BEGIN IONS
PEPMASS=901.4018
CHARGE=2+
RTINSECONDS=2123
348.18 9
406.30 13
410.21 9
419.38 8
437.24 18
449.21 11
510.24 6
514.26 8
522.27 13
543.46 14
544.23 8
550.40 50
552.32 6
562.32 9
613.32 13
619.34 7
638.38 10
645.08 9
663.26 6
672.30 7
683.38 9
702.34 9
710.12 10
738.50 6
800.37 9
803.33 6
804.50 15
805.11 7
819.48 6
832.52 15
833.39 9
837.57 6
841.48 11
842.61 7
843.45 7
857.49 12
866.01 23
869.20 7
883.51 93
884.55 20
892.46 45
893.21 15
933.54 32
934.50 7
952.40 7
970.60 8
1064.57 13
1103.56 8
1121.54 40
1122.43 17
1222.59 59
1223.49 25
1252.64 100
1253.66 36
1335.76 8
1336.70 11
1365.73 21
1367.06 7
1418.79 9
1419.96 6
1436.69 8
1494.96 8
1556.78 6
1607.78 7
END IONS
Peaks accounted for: y3 = 406.30 | y4 = 543.46 | y5 = 672.30 | y6 = 832.52 | y7 = 933.54 | y8 = 1064.57 | y9 = 1121.54 | y10 = 1222.59 | y11 = 1335.76 | y12 = 1436.69 | b7 = 738.50 | b9 = 970.60 | b13 = 1556.78 | y9-H2O = 1103.56 | y12-H2O = 1418.79 | y12-H2O²⁺ = 710.12 | b3-H2O = 348.18 | b4-H2O = 449.21 | b5-H2O = 562.32 | a8 = 841.48 | prec-H2O²⁺ = 892.46 | y6 13C = 833.39 | y7 13C = 934.50 | y9 13C = 1122.43 | y10 13C = 1223.49 | y12-H2O 13C = 1419.96
Rank 1: TTYTITGMTC[+57.0215]EHC[+57.0215]VK [99%]
Formula: C74H120N20O26S3
Error: +2.5 ppm
Matched intensity: 40%
Cleavages seen: 11 of 14
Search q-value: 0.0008
Neutral mass: 1800.789 Da
Cleavage: one end was not made by the enzyme

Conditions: Species sampled: Cutibacterium granulosum DSM 20700. The peptides result from digestion with trypsin. Instrument: Orbitrap Fusion Lumos; fragmentation: CID. Fragment tolerance: 0.5 m/z.